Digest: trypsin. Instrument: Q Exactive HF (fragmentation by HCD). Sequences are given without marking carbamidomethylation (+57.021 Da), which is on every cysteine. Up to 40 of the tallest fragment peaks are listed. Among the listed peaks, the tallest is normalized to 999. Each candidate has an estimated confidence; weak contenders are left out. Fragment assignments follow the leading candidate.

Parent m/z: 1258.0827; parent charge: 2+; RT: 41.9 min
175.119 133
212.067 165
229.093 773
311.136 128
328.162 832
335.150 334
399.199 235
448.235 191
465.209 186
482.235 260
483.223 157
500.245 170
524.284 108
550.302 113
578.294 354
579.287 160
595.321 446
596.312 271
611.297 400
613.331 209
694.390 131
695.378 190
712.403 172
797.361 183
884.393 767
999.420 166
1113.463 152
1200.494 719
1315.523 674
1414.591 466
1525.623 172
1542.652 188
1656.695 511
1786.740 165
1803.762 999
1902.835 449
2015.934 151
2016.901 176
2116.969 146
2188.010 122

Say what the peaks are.
y15 at 1803.762, b3 at 328.162, b2 at 229.093, y7 at 884.393, y10 at 1200.494, y11 at 1315.523, y14 at 1656.695, y12 at 1414.591, y16 at 1902.835, b6-H2O at 595.321, y4 at 611.297, y2 at 335.150, b5-H2O at 482.235, b4 at 399.199, b6 at 613.331, y3 at 448.235, b7-NH3 at 695.378, y13 at 1542.652, y6 at 797.361, b7 at 712.403, y13-NH3 at 1525.623, b5 at 500.245, y8 at 999.420, b2-NH3 at 212.067, y15-NH3 at 1786.740, b5-NH3 at 483.223, y9 at 1113.463, y18 at 2116.969, y1 at 175.119, b7-H2O at 694.390, b3-NH3 at 311.136, y19 at 2188.010

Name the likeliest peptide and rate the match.
NNVATLVFNQVDSNDSGEYICR
Match probability: 99%

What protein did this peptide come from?
Titin (A0A480SN35), residues 3480 to 3501 (shared; other genes: 4).

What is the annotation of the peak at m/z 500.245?
Peak m/z 500.245 -> b5: the first 5 residues (NNVAT), charge 1+.